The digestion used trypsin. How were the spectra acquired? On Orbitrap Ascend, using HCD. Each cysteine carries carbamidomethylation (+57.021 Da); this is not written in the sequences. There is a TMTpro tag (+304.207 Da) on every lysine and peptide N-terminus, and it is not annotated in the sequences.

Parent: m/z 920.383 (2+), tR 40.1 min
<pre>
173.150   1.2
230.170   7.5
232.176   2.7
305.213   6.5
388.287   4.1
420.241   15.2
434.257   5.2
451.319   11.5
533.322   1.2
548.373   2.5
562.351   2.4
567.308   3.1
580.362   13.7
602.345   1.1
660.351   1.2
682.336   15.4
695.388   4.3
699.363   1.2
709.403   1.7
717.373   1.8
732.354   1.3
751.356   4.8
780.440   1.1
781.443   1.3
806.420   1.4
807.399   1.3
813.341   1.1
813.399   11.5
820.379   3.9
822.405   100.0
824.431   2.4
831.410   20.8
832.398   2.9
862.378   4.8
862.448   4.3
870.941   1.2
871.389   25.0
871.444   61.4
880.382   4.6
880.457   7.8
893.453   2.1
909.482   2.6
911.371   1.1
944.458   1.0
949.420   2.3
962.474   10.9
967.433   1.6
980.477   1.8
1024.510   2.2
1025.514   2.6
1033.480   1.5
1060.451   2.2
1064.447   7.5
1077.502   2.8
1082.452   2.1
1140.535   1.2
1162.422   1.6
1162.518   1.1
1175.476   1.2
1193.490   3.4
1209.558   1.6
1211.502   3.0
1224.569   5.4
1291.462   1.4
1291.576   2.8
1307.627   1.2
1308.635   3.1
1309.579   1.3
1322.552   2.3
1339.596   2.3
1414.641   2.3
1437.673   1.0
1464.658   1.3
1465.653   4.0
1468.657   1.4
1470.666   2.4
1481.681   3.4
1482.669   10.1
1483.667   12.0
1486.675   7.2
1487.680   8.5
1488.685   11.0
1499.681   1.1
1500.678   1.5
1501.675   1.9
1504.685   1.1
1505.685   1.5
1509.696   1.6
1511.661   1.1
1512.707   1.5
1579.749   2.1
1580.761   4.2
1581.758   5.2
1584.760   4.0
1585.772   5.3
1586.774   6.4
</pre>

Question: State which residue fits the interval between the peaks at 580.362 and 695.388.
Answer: The observed gap, 115.026, agrees with the residue mass of aspartate (D), 115.027.

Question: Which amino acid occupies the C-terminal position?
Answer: K, lysine.

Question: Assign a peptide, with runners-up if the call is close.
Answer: DFDS[Phospho]S[Phospho]EDEK
Confidence: 99%

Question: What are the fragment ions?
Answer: {"tag ion": 305.213, "b1": 420.241, "y1": 451.319, "y2-H2O": 562.351, "b2": 567.308, "y2": 580.362, "b3": 682.336, "y3": 695.388, "b4-H3PO4": 751.356, "y4-H2O": 806.420, "y4-NH3": 807.399, "y4": 824.431, "parent-H3PO4++": 871.389, "y5-H3PO4": 893.453, "parent-H2O++": 911.371, "y6-H3PO4": 1060.451, "b7-H3PO4": 1162.422, "y7-H3PO4": 1175.476, "b8-H3PO4": 1291.462, "y8-H3PO4": 1322.552}

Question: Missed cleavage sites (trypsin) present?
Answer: Count: 0.

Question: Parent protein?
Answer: Transcriptional regulator ATRX (ATRX, P46100), residues 846 to 854.

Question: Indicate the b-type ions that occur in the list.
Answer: b1, b2 and b3.

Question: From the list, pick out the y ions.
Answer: y1, y2, y3 and y4.